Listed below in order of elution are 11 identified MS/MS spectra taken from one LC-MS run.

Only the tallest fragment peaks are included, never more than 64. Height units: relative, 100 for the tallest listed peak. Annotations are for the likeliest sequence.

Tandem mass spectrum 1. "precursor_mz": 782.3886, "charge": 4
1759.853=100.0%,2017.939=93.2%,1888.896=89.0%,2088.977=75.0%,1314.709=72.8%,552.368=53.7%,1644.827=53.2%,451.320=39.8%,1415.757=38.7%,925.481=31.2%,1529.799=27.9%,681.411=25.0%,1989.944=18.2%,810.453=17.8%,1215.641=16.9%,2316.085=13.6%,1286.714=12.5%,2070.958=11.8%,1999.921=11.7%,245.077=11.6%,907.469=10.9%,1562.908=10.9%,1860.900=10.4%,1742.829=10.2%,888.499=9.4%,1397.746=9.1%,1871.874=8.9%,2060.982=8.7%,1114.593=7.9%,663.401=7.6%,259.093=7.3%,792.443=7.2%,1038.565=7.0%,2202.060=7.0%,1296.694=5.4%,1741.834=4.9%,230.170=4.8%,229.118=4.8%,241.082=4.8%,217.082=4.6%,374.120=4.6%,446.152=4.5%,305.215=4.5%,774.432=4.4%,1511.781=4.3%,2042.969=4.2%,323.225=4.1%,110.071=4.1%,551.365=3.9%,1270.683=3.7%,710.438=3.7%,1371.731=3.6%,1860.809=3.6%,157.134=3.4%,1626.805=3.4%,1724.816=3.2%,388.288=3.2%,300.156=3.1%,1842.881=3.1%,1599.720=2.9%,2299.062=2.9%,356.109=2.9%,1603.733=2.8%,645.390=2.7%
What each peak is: y1 (451.320) | y2 (552.368) | y3 (681.411) | y4 (810.453) | y5 (925.481) | y6 (1038.565) | b6 (888.499) | b8 (1114.593) | b9 (1215.641) | b10 (1314.709) | b11 (1415.757) | b12 (1529.799) | b13 (1644.827) | b14 (1759.853) | b15 (1888.896) | b16 (2017.939) | b17 (2088.977) | b18 (2202.060) | y3-H2O (663.401) | y4-H2O (792.443) | y5-H2O (907.469) | b10-H2O (1296.694) | b11-H2O (1397.746) | b12-H2O (1511.781) | b13-H2O (1626.805) | b14-H2O (1741.834) | b14-NH3 (1742.829) | b15-NH3 (1871.874) | b16-H2O (1999.921) | b17-H2O (2070.958) | b19-H2O (2299.062) | a10 (1286.714) | a15 (1860.900) | a16 (1989.944) | a17 (2060.982) | DE-CO internal (217.082) | LD internal (229.118) | EE-H2O internal (241.082) | DE internal (245.077) | EE internal (259.093) | ALD internal (300.156) | DEE-H2O internal (356.109) | DEE internal (374.120) | TNDD internal (446.152) | whole tag (305.215)
Match: [+304.2071]-ANGNARPETVTNDDEEALDEETK[+304.2071]
Probability correct: 0.99

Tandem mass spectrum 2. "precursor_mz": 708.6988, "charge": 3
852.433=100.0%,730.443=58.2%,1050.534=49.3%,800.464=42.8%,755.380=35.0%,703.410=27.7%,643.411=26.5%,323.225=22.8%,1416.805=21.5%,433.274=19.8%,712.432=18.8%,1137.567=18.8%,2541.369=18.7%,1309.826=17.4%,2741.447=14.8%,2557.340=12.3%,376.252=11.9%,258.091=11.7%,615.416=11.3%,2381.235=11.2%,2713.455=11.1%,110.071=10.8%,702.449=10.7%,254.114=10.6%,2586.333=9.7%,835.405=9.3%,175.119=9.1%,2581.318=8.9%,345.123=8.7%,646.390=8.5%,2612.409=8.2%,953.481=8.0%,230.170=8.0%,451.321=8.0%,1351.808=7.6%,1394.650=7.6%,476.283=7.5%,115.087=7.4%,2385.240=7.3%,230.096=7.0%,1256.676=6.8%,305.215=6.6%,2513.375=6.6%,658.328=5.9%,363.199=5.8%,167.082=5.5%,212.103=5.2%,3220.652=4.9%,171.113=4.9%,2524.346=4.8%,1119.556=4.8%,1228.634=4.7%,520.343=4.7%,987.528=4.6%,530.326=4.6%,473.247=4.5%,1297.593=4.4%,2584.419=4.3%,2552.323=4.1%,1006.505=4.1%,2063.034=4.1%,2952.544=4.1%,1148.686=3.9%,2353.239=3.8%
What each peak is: y1 (175.119) | y4 (473.247) | y6 (658.328) | y7 (755.380) | y8 (852.433) | y9 (953.481) | y10 (1050.534) | y11 (1137.567) | y12 (1297.593) | y13 (1394.650) | b1 (376.252) | b2 (433.274) | b3 (530.326) | b4 (643.411) | b5 (730.443) | b7 (987.528) | y8-NH3 (835.405) | y11-H2O (1119.556) | b5-H2O (712.432) | a4 (615.416) | a5 (702.449) | PN internal (212.103) | PC[+57.0215]-CO internal (230.096) | PC[+57.0215] internal (258.091) | SPC[+57.0215] internal (345.123) | whole tag (305.215)
Match: [+304.2071]-AGPLSPC[+57.0215]SPTPPGQSPNR
Probability correct: 0.99

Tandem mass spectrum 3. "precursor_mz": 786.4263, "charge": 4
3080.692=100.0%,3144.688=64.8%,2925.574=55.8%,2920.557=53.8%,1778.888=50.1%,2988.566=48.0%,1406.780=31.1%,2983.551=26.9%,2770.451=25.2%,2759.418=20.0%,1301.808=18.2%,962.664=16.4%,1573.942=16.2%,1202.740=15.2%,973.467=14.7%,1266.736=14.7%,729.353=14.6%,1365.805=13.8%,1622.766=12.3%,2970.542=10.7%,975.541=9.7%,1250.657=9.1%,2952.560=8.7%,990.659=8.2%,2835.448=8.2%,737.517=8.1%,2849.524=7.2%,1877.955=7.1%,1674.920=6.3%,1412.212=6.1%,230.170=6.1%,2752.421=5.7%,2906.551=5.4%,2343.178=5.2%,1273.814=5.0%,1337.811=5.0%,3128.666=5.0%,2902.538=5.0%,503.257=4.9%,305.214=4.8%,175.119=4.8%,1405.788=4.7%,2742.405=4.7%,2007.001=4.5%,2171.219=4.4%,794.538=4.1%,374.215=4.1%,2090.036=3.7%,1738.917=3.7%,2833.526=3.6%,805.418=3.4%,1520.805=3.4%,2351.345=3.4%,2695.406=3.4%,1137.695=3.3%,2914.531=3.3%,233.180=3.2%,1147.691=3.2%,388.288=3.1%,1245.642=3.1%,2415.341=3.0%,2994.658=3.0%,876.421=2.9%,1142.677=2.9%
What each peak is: y1 (175.119) | y3 (374.215) | y4 (503.257) | y6 (729.353) | y7 (876.421) | y8 (973.467) | y9 (1405.788) | y10 (1520.805) | b1 (737.517) | b2 (794.538) | b4 (990.659) | b5 (1137.695) | b6 (1266.736) | b7 (1365.805) | b6-CH4SO (1202.740) | b7-CH4SO (1301.808) | b17-CH4SO (2833.526) | a4 (962.664) | a7 (1337.811) | whole tag (305.214)
Match: [+304.2071]-K[+304.2071]GPVM[+15.9949]EVPC[+57.0215]DK[+304.2071]PFPEEQAR
Probability correct: 0.90

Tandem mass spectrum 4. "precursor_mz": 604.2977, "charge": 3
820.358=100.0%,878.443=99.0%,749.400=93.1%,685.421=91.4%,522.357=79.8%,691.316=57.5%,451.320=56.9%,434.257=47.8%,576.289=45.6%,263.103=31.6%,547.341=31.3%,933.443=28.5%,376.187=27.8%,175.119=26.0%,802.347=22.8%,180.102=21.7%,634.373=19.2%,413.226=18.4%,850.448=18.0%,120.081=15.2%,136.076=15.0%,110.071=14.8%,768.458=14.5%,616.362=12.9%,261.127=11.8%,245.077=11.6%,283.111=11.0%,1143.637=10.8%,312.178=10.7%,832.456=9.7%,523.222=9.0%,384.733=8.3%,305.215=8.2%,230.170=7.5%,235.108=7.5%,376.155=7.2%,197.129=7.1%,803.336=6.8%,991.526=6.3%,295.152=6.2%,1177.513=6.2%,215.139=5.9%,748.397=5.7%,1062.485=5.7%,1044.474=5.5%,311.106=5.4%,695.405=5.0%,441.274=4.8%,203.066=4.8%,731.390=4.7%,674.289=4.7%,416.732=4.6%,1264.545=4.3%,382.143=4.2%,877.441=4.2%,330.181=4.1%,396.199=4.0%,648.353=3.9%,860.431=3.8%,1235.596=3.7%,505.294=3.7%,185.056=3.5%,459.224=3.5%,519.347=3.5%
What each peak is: y1 (175.119) | y2 (312.178) | y3 (413.226) | y4 (576.289) | y5 (691.316) | y6 (820.358) | y7 (933.443) | y8 (1062.485) | y9 (1177.513) | y10 (1264.545) | b1 (434.257) | b2 (547.341) | b3 (634.373) | b4 (749.400) | b5 (878.443) | b6 (991.526) | b8 (1235.596) | y2-NH3 (295.152) | y3-NH3 (396.199) | y5-NH3 (674.289) | y6-H2O (802.347) | y6-NH3 (803.336) | y8-H2O (1044.474) | b3-H2O (616.362) | b4-H2O (731.390) | b5-H2O (860.431) | a2 (519.347) | a5 (850.448) | SD-H2O internal (185.056) | SD internal (203.066) | DE internal (245.077) | H immonium (110.071) | Y immonium (136.076) | whole tag (305.215)
Match: [+304.2071]-ELSDEIEDYTHR
Probability correct: 0.99

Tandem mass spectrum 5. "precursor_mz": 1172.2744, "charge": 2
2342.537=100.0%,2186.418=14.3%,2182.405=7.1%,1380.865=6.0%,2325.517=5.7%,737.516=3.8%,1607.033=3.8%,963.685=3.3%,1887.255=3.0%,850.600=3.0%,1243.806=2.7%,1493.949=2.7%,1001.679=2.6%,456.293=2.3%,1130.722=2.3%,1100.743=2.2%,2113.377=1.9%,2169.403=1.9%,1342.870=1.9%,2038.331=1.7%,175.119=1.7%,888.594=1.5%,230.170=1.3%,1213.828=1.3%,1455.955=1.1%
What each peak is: y1 (175.119) | y4 (456.293) | y5 (888.594) | y6 (1001.679) | y7 (1130.722) | y8 (1243.806) | y9 (1380.865) | y10 (1493.949) | y11 (1607.033) | b1 (737.516) | b2 (850.600) | b3 (963.685) | b4 (1100.743) | b5 (1213.828) | b6 (1342.870) | b7 (1455.955) | b10-H2O (2038.331)
Match: [+304.2071]-K[+304.2071]LIHLEIK[+304.2071]PAIR
Probability correct: 0.99

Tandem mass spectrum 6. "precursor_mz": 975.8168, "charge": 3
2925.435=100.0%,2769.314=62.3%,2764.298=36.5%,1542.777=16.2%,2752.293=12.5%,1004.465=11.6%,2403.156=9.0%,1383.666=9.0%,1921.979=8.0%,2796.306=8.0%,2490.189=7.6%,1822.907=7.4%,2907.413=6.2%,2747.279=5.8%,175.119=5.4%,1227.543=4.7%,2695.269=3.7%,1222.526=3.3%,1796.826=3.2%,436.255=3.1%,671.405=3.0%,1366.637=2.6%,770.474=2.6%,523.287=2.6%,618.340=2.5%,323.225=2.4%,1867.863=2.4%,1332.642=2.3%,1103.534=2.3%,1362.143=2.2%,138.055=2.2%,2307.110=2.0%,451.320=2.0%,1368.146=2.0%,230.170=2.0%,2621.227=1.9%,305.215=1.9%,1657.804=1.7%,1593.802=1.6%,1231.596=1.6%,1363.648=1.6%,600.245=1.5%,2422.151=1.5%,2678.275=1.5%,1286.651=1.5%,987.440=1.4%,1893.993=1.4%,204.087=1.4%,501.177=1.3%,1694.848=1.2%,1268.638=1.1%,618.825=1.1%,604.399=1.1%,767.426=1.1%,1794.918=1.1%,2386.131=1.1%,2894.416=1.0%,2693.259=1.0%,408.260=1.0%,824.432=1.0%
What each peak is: y1 (175.119) | y5 (618.340) | y8 (1004.465) | y9 (1103.534) | y10 (1231.596) | y11 (1332.642) | y13 (1542.777) | y14 (1657.804) | y21 (2403.156) | y22 (2490.189) | b1 (436.255) | b2 (523.287) | b5 (824.432) | b9 (1268.638) | b10 (1383.666) | b12 (1593.802) | b13 (1694.848) | b14 (1822.907) | b15 (1921.979) | b19 (2422.151) | y8-NH3 (987.440) | y21-NH3 (2386.131) | b10-NH3 (1366.637) | a1 (408.260) | a14 (1794.918) | a15 (1893.993) | parent (2925.435) | PC[+57.0215]EN internal (501.177) | PC[+57.0215]ENV internal (600.245) | whole tag (305.215)
Match: [+304.2071]-MSPGFSSNRDPLTQVPC[+57.0215]ENVMVR
Probability correct: 0.99

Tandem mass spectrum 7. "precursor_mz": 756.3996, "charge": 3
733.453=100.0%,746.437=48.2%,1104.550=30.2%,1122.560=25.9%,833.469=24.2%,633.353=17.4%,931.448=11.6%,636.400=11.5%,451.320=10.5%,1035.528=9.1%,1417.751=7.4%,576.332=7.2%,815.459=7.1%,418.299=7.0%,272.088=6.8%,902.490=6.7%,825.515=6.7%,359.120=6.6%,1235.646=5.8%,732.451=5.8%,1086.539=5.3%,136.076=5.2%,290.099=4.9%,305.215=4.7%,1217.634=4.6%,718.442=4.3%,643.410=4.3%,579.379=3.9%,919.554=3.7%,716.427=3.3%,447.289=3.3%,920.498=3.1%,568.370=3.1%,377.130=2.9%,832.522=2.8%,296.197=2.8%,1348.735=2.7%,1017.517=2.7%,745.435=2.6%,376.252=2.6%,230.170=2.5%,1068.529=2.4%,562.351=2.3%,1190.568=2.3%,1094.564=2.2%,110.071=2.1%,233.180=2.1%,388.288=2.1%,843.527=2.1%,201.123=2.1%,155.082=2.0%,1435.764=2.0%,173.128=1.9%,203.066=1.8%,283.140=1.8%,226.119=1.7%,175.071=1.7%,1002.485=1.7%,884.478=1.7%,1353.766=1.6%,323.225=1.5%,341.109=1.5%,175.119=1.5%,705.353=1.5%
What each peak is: y1 (175.119) | y6 (705.353) | y8 (931.448) | y9 (1002.485) | y11 (1190.568) | b1 (418.299) | b3 (643.410) | b5 (843.527) | b5-H2O (825.515) | Y immonium (136.076) | whole tag (305.215)
Match: [+304.2071]-IPQISYASTAPELSDNTR
Probability correct: 0.90
Further peaks fit a co-eluting peptide: [+304.2071]-AAEGISSDSLLSVPGQK[+304.2071], charge 3, m/z 756.43; its peaks: b2 (447.289) | y1 (451.320) | b3 (576.332) | y2 (579.379) | b4 (633.353) | y3 (636.400) | y4 (733.453) | b5 (746.437) | y5 (832.522) | b6 (833.469) | y6 (919.554) | b7 (920.498) | b8 (1035.528) | b9 (1122.560) | b10 (1235.646) | b11 (1348.735) | b12 (1435.764)

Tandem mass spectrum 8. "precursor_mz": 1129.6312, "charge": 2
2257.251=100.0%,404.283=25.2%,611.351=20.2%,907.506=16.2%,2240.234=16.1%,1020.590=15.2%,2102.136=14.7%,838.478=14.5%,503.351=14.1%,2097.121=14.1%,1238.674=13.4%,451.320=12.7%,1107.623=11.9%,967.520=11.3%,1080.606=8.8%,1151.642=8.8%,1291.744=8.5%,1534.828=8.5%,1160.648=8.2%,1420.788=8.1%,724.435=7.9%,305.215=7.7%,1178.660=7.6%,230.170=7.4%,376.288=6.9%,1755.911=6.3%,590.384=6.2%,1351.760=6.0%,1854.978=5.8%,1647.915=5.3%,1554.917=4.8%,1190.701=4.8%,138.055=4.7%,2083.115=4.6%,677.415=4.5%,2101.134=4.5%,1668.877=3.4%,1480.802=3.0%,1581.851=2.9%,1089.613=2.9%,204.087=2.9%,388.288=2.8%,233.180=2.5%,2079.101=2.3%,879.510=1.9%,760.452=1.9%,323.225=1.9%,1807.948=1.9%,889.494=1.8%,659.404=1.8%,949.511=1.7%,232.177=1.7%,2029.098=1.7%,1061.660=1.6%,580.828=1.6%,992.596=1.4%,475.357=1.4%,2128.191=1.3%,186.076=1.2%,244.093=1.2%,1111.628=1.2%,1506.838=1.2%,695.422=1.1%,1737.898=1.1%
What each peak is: y1 (451.320) | y2 (611.351) | y3 (724.435) | y4 (838.478) | y5 (967.520) | y6 (1080.606) | y7 (1151.642) | y8 (1238.674) | y9 (1351.760) | y10 (1480.802) | y11 (1581.851) | y12 (1668.877) | y13 (1755.911) | y14 (1854.978) | b1 (404.283) | b2 (503.351) | b3 (590.384) | b4 (677.415) | b6 (907.506) | b7 (1020.590) | b8 (1107.623) | b9 (1178.660) | b10 (1291.744) | b11 (1420.788) | b12 (1534.828) | b13 (1647.915) | b14 (1807.948) | y5-H2O (949.511) | y13-H2O (1737.898) | b4-H2O (659.404) | b5-H2O (760.452) | b6-H2O (889.494) | b8-H2O (1089.613) | b9-H2O (1160.648) | a1 (376.288) | a2 (475.357) | a6 (879.510) | a7 (992.596) | a12 (1506.838) | EN internal (244.093) | whole tag (305.215)
Match: [+304.2071]-VVSSTELSALENIC[+57.0215]K[+304.2071]
Probability correct: 0.99

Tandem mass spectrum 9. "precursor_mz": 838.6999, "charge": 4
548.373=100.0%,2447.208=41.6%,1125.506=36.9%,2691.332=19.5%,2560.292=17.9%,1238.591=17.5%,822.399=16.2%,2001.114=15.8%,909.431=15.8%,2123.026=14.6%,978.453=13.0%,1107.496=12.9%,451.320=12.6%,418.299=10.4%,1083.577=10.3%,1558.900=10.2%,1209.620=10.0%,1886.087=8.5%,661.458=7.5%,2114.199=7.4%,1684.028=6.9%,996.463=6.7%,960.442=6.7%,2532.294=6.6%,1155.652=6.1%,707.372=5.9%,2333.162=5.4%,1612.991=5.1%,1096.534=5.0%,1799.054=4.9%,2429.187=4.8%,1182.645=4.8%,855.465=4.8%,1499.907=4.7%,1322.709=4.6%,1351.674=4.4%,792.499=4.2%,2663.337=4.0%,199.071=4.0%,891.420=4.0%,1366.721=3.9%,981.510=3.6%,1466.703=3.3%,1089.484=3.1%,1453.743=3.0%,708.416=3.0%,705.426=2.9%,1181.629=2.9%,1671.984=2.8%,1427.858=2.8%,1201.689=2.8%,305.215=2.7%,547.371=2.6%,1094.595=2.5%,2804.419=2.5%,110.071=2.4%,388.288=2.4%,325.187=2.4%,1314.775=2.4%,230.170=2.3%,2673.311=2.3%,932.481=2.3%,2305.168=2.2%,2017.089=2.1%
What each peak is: y1 (451.320) | y2 (548.373) | y3 (661.458) | y4 (792.499) | y10 (1499.907) | y11 (1612.991) | y12 (1684.028) | y13 (1799.054) | y14 (1886.087) | y15 (2001.114) | y16 (2114.199) | b1 (418.299) | b3 (707.372) | b4 (822.399) | b5 (909.431) | b6 (996.463) | b7 (1125.506) | b8 (1238.591) | b9 (1351.674) | b10 (1466.703) | b16 (2123.026) | b18 (2333.162) | b19 (2447.208) | b20 (2560.292) | b21 (2691.332) | b22 (2804.419) | b5-H2O (891.420) | b6-H2O (978.453) | b7-H2O (1107.496) | b19-H2O (2429.187) | b21-H2O (2673.311) | a18 (2305.168) | a20 (2532.294) | a21 (2663.337) | PLN internal (325.187) | whole tag (305.215)
Match: [+304.2071]-IC[+57.0215]EDSSELLDSDALNRPLNIMIPK[+304.2071]
Probability correct: 0.99

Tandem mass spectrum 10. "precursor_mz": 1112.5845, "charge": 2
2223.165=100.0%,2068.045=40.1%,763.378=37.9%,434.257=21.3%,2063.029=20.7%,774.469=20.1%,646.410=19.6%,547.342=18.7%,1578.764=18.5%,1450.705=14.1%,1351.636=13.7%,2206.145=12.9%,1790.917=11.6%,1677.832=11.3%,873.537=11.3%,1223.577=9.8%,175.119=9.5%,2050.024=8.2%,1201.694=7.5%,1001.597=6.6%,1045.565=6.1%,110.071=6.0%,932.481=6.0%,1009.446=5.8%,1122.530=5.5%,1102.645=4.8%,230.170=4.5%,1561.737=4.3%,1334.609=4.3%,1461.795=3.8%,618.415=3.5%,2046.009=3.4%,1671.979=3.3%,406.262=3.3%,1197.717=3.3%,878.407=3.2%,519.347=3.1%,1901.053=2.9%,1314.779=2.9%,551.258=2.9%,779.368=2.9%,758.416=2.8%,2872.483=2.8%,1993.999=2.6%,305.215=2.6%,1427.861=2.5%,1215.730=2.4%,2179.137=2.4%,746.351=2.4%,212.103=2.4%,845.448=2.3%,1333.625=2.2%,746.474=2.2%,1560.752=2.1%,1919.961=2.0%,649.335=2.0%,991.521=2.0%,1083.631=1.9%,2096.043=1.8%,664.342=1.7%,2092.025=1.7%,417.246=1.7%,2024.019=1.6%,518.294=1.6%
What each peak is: y1 (175.119) | y3 (417.246) | y4 (518.294) | y5 (649.335) | y6 (763.378) | y7 (878.407) | y8 (1009.446) | y9 (1122.530) | y10 (1223.577) | y11 (1351.636) | y12 (1450.705) | y13 (1578.764) | y14 (1677.832) | y15 (1790.917) | b1 (434.257) | b2 (547.342) | b3 (646.410) | b4 (774.469) | b5 (873.537) | b6 (1001.597) | b7 (1102.645) | b8 (1215.730) | b10 (1461.795) | y6-NH3 (746.351) | y11-H2O (1333.625) | y11-NH3 (1334.609) | y13-H2O (1560.752) | y13-NH3 (1561.737) | b8-H2O (1197.717) | a1 (406.262) | a2 (519.347) | a3 (618.415) | a4 (746.474) | whole tag (305.215)
Match: [+304.2071]-ELVQVQTLMDNMTLER
Probability correct: 0.99

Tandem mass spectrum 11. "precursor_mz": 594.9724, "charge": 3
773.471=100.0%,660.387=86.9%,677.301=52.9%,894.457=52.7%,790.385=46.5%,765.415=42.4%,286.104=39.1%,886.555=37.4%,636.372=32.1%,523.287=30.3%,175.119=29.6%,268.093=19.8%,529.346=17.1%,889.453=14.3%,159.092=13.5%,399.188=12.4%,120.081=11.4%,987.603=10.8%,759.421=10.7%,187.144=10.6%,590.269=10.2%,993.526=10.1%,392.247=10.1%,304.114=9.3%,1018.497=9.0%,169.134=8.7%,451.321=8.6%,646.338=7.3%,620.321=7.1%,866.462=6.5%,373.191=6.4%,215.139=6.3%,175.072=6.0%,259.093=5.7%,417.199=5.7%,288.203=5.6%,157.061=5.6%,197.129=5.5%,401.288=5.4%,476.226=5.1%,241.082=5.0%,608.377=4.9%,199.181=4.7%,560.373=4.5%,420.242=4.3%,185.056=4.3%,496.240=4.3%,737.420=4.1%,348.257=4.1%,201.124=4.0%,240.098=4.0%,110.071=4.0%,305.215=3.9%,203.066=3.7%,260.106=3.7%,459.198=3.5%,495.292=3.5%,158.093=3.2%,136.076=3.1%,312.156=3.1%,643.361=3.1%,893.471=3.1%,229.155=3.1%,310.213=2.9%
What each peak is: y1 (175.119) | y3 (476.226) | y4 (590.269) | y5 (677.301) | y6 (790.385) | y7 (889.453) | y8 (1018.497) | b1 (392.247) | b2 (523.287) | b3 (636.372) | b4 (765.415) | b5 (894.457) | b6 (993.526) | y1-NH3 (158.093) | y3-NH3 (459.198) | a2 (495.292) | a3 (608.377) | a4 (737.420) | a5 (866.462) | IS internal (201.124) | EE-H2O internal (241.082) | EE internal (259.093) | W immonium (159.092) | whole tag (305.215)
Match: [+304.2071]-SMLEEVISNWDR
Probability correct: 0.99

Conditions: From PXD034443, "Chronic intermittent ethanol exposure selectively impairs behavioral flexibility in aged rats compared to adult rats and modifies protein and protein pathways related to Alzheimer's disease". The analysed material came from Rattus norvegicus. Sample details: material: hippocampus; time: young adult (8 weeks old at start); tmt mix: ethanol gavage and water gavage rats; fraction: 3. Protein digestion was performed with trypsin. Measurements were performed with Q Exactive HF as the instrument.